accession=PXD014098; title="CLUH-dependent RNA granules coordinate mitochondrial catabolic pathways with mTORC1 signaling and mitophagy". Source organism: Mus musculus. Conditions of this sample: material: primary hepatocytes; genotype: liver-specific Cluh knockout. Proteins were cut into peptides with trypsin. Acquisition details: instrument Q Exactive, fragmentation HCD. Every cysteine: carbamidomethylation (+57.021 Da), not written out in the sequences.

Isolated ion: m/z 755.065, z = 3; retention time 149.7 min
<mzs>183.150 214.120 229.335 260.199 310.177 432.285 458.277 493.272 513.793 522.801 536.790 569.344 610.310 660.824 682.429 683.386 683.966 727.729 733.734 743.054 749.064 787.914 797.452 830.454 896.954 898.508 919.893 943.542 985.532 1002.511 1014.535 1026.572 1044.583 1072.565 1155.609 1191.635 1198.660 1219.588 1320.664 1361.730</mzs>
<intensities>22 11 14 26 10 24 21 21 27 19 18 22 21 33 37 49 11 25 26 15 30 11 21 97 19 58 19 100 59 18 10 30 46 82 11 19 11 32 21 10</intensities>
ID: GAAVRLDFLTM(+15.99)SSTDLHTALK (near certain, 99%)
Mods: oxidation on M11
Chemical formula: C98H163N27O32S
Share of listed intensity explained: 82%
Protein match: UDP-glucuronosyltransferase (Ugt2b34, Q8K154)
Location: 413-433
Taxon: Mus musculus
Measured neutral mass: 2262.173 Da
Explained peaks:
y2: 260.199
y4: 432.285
y5: 569.344
y6: 682.429
y7: 797.452
y8: 898.508
y9: 985.532
y9^2: 493.272
y10: 1072.565
y10^2: 536.790
y11: 1219.588
y11^2: 610.310
y12: 1320.664
y12^2: 660.824
b7: 683.386
b8: 830.454
b9: 943.542
b10: 1044.583
b10^2: 522.801
b11: 1191.635
b19^2: 1002.511
y11-CH4SO: 1155.609
b10-H2O: 1026.572
b10-H2O^2: 513.793
precursor-CH4SO^3: 733.734
precursor-H2O^3: 749.064